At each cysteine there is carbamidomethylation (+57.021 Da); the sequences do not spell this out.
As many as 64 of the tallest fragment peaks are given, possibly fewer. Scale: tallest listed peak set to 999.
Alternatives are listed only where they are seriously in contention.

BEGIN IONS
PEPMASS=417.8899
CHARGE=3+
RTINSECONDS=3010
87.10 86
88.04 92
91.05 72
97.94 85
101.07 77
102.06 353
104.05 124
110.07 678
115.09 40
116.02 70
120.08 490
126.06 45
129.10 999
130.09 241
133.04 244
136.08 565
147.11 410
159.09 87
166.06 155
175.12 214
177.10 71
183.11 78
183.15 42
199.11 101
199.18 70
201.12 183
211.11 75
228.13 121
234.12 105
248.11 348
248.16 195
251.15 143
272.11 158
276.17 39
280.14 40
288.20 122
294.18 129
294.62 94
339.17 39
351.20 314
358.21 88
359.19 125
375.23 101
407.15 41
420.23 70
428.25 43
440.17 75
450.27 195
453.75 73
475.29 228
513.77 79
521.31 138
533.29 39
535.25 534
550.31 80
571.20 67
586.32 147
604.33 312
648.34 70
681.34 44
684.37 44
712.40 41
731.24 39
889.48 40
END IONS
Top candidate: KAGYDIEVQTK
Confidence: very high
Also possible: none in contention
Modified residues: none; Calculated monoisotopic mass: 1250.6507 Da; Explained intensity: 50%; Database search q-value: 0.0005; Protein match: Band 7 domain-containing protein (NEMVEDRAFT_v1g160746, A7RMZ4); Position in protein: 222-232; Species: Nematostella vectensis; Measured neutral mass: 1250.648 Da; Order taken from the database: K1-Y4, V8-Q9
Peaks accounted for: y1 at 147.11, y2 at 248.16, y4 at 475.29, y5 at 604.33, b4 at 420.23, b5 at 535.25, b6 at 648.34, y1-H2O at 129.10, y1-NH3 at 130.09, y3-H2O at 358.21, y3-NH3 at 359.19, y5-H2O at 586.32, b2-NH3 at 183.11, b3-H2O^2 at 120.08, internal AGYD at 407.15, imm(D) at 88.04, imm(Q) at 101.07, imm(E) at 102.06, imm(Y) at 136.08

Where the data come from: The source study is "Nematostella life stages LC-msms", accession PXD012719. Species of origin: Nematostella vectensis. Cleaved with trypsin. MS2 spectra: HCD, acquired on Q Exactive.